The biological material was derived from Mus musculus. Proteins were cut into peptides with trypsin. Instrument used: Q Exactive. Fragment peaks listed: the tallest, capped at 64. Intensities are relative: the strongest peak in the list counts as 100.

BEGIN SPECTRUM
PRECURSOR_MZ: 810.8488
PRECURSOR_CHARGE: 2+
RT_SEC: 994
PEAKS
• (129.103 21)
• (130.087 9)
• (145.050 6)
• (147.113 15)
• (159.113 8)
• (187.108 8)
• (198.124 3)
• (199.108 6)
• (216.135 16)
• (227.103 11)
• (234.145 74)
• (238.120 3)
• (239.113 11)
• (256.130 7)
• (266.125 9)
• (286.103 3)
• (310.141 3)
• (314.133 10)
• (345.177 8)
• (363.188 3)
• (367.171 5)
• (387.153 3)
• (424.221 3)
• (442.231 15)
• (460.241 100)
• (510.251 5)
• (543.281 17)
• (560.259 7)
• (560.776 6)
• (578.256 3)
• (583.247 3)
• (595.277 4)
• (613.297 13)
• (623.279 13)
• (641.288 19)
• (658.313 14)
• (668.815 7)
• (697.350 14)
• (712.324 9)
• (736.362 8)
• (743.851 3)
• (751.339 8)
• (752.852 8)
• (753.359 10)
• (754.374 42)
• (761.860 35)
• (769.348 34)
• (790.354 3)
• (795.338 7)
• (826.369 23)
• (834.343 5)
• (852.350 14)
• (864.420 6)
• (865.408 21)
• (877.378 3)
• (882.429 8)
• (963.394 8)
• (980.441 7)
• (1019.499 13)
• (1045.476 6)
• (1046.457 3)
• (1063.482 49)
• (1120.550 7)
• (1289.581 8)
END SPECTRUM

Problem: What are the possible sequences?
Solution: VSSETHQGPGT[+79.9663]PESK (prob. 0.99)

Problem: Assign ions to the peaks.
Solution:
y1 +K	147.113
y2 +S	234.145
y3 +E	363.188
y4 +P	460.241
y8	852.350
b2 +VS	187.108
b6	641.288
b7 +Q	769.348
b8 +G	826.369
b10 +PG	980.441
y1-H2O	129.103
y1-NH3	130.087
y2-H2O	216.135
y3-H2O	345.177
y4-H2O	442.231
y5-H3PO4	543.281
y7-H3PO4	697.350
y8-H3PO4	754.374
y8-H2O	834.343
y9-H3PO4	882.429
y10-H3PO4	1019.499
y10-H3PO4++	510.251
y11-H3PO4	1120.550
y11-H3PO4++	560.776
y13-H3PO4++	668.815
y14-H3PO4++	712.324
b3-H2O	256.130
b6-H2O	623.279
b7-H2O	751.339
b11-H3PO4	1063.482
b13-H3PO4	1289.581
a2	159.113
a6	613.297
prec-H3PO4++	761.860
int(PE-CO)	199.108
int(PE)	227.103
int(TH)	239.113
int(HQ)	266.125
int(PES)	314.133
int(THQ)	367.171